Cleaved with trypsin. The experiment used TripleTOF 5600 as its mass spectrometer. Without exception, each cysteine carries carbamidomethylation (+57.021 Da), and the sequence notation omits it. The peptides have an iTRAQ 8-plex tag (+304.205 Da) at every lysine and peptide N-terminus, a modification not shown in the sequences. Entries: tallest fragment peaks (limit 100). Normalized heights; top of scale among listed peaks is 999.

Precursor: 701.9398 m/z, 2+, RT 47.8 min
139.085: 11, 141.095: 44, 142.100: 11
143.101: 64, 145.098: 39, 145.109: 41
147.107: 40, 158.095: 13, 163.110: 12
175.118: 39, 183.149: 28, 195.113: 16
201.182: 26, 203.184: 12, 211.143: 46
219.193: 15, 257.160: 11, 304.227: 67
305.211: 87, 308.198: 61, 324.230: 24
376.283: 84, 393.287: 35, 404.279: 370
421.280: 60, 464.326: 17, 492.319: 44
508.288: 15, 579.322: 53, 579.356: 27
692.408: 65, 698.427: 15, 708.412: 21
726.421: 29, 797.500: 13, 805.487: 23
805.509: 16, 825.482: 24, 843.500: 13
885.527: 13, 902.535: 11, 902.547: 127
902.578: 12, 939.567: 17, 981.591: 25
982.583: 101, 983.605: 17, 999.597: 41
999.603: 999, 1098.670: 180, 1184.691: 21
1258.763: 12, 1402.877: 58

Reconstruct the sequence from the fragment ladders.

The neutral mass of the precursor (m/z 701.9398, 2+) is 1401.865 Da.

y ladder as read from the C-terminus, with water plus a proton (19.018) as the base:
y1 175.118: +156.100 = R
y 508.288: +333.170 = a gap, left open
y 579.322: +71.034 = A
y 692.408: +113.086 = L/I
y 805.487: +113.079 = L/I
y 902.547: +97.060 = P
y 999.597: +97.050 = P
Intact peptide (MH+) less the final y ion: 403.28 = V with the terminal +304.21

What the steps support is VPPLLA(333.170 Da)R; they leave the rest open. Mass does not tell L from I, so L stands for either.

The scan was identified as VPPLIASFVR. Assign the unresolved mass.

SFV weighs 333.169, for the gap of 333.170.
Its calculated mass is 1401.865 Da, and the precursor gives 1401.865.

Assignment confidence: 99%
Peak assignments: 158.095 -> y1-NH3+ | 175.118 -> y1+ | 257.160 -> y2-NH3+ | 305.211 -> tag ion | 308.198 -> PPL internal | 324.230 -> PLI internal | 376.283 -> a1+ | 404.279 -> b1+ | 421.280 -> PPLI internal | 492.319 -> PPLIA internal | 508.288 -> y4+ | 579.322 -> y5+ | 692.408 -> y6+ | 805.487 -> y7+ | 885.527 -> y8-NH3+ | 902.547 -> y8+ | 981.591 -> y9-H2O+ | 982.583 -> y9-NH3+ | 999.597 -> y9+ | 1402.877 -> precursor+